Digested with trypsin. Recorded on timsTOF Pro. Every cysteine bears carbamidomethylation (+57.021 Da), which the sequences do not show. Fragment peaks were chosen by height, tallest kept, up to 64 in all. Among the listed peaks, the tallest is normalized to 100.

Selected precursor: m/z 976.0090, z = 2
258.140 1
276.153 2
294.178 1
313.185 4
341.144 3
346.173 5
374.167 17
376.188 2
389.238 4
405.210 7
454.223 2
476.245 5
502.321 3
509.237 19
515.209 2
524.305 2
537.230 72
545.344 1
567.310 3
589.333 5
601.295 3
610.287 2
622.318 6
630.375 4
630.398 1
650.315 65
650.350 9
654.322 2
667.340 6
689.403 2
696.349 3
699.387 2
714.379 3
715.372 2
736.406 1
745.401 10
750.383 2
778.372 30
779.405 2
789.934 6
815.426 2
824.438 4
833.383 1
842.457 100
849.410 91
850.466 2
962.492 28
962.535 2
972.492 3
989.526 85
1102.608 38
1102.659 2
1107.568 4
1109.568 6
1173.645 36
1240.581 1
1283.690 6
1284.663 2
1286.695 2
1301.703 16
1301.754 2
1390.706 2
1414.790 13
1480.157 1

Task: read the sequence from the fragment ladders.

The precursor, m/z 976.0090 with charge state 2+, has neutral mass 1950.003 Da.

Reading from the C-terminal end, the y series starts at water plus a proton (19.018):
y2 276.153: +257.135 = a mass that would fit A + W, or E + K, or R + T
y3 389.238: +113.085 = L/I
y4 502.321: +113.083 = L/I
y5 630.375: +128.054 = Q
y6 745.401: +115.026 = D
y7 842.457: +97.056 = P
y8 989.526: +147.069 = F
y9 1102.608: +113.082 = L/I
y10 1173.645: +71.037 = A
y11 1301.703: +128.058 = Q
y12 1414.790: +113.087 = L/I
Step from the last y ion to MH+: 536.22 = an unassigned stretch

b ions in order from the N-terminus, measured from a proton (1.007):
b 374.167: +373.160 = an unassigned stretch
b 537.230: +163.063 = Y
b 650.315: +113.085 = L/I
b 778.372: +128.057 = Q
b 849.410: +71.038 = A
b 962.492: +113.082 = L/I
b 1109.568: +147.076 = F

These singly charged ions give only part of the sequence: <373.160>YLQALFPDQLL<257.135>. L = Leu or Ile.

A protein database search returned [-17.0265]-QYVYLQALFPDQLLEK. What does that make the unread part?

- [-17.0265]-QYV: calculated 373.164, observed 373.160
- EK: calculated 257.138, observed 257.135
Calculated mass 1950.014 Da; observed 1950.003 Da.

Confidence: firm
Annotation:
- y2, 276.153
- y3, 389.238
- y4, 502.321
- y5, 630.375
- y6, 745.401
- y7, 842.457
- y8, 989.526
- y9, 1102.608
- y10, 1173.645
- y11, 1301.703
- y12, 1414.790
- b3, 374.167
- b4, 537.230
- b5, 650.315
- b6, 778.372
- b7, 849.410
- b8, 962.492
- b9, 1109.568
- y2-H2O, 258.140
- y8-NH3, 972.492
- y11-H2O, 1283.690
- y12-NH3(2+), 699.387
- a3, 346.173
- a4, 509.237
- a5, 622.318
- int. LQA, 313.185
- int. PDQ, 341.144
- int. YLQ, 405.210
- int. YLQA, 476.245
- int. PDQLL, 567.310
- int. PDQLLE, 696.349